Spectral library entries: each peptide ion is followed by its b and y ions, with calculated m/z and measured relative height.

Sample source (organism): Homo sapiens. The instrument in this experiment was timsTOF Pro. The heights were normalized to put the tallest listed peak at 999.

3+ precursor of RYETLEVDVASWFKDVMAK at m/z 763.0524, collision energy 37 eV
1) 663.346,999 <b(5)>
2) 512.768,954 <y(8)++>
3) 446.232,659 <b(7)++>
4) 1024.528,636 <y(8)>
5) 792.389,613 <b(6)>
6) 691.381,538 <y(6)>
7) 1006.484,348 <b(8)>
8) 556.284,106 <y(9)++>

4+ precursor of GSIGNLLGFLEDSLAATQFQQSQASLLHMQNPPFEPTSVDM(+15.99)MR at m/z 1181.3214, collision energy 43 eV
1) 1223.072,999 <y(21)++>
2) 711.823,961 <y(12)++>
3) 476.715,923 <y(8)++>
4) 1394.646,823 <y(24)++>
5) 712.399,762 <b(8)>
6) 768.845,595 <y(13)++>
7) 1123.524,579 <y(19)++>
8) 1228.534,557 <y(10)>
9) 1216.621,534 <b(12)>
10) 754.322,526 <y(6)>
11) 1266.588,450 <y(22)++>
12) 1422.639,442 <y(12)>
13) 859.467,427 <b(9)>
14) 1330.617,420 <y(23)++>
15) 855.370,397 <y(7)>
16) 1101.594,381 <b(11)>
17) 655.377,336 <b(7)>
18) 952.423,305 <y(8)>
19) 1558.811,259 <b(16)>
20) 542.293,160 <b(6)>

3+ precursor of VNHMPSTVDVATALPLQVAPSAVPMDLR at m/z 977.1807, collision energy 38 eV
1) 631.323,999 <y(5)>
2) 662.322,653 <b(13)++>
3) 576.279,647 <b(11)++>
4) 747.411,641 <y(14)++>
5) 887.961,551 <b(17)++>
6) 1493.814,539 <y(14)>
7) 985.514,500 <y(9)>
8) 888.461,494 <y(8)>
9) 1056.551,488 <y(10)>
10) 973.014,460 <b(19)++>
11) 937.496,426 <b(18)++>
12) 1150.109,409 <b(23)++>
13) 718.864,380 <b(14)++>
14) 803.953,380 <y(15)++>
15) 823.932,380 <b(16)++>
16) 730.392,346 <y(6)>
17) 1155.619,284 <y(11)>
18) 1100.575,210 <b(22)++>
19) 1283.678,199 <y(12)>
20) 981.446,159 <b(9)>

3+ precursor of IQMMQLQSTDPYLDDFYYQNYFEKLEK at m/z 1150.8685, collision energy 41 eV
1) 632.289,999 <b(5)>
2) 745.374,732 <b(6)>
3) 1138.033,611 <y(17)++>
4) 517.334,592 <y(4)>
5) 873.432,560 <b(7)>
6) 1361.674,522 <y(10)>
7) 1289.587,490 <y(20)++>
8) 960.464,477 <b(8)>
9) 1353.616,477 <y(21)++>
10) 397.226,458 <y(6)++>
11) 1246.071,433 <y(19)++>
12) 951.433,420 <y(14)++>
13) 836.406,414 <y(12)++>
14) 1061.512,407 <b(9)>
15) 793.445,401 <y(6)>
16) 1605.228,401 <y(25)++>
17) 1195.547,375 <y(18)++>
18) 373.190,356 <b(3)>
19) 1474.187,350 <y(23)++>
20) 1198.610,331 <y(9)>
21) 504.231,312 <b(4)>
22) 1070.552,204 <y(8)>
23) 1176.539,140 <b(10)>
24) 1410.158,64 <y(22)++>

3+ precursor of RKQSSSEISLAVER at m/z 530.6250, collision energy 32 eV
1) 587.351,999 <y(5)>
2) 674.383,913 <y(6)>
3) 413.262,714 <b(3)>
4) 803.401,709 <b(7)>
5) 402.204,493 <b(7)++>
6) 474.267,441 <y(4)>
7) 304.162,398 <y(2)>
8) 458.746,346 <b(8)++>
9) 458.759,333 <y(8)++>
10) 1116.601,264 <b(10)>
11) 403.230,255 <y(3)>
12) 916.485,246 <b(8)>
13) 916.510,242 <y(8)>
14) 674.358,229 <b(6)>
15) 787.467,212 <y(7)>
16) 500.294,199 <b(4)>
17) 594.323,199 <b(11)++>
18) 587.326,182 <b(5)>
19) 1003.542,151 <y(9)>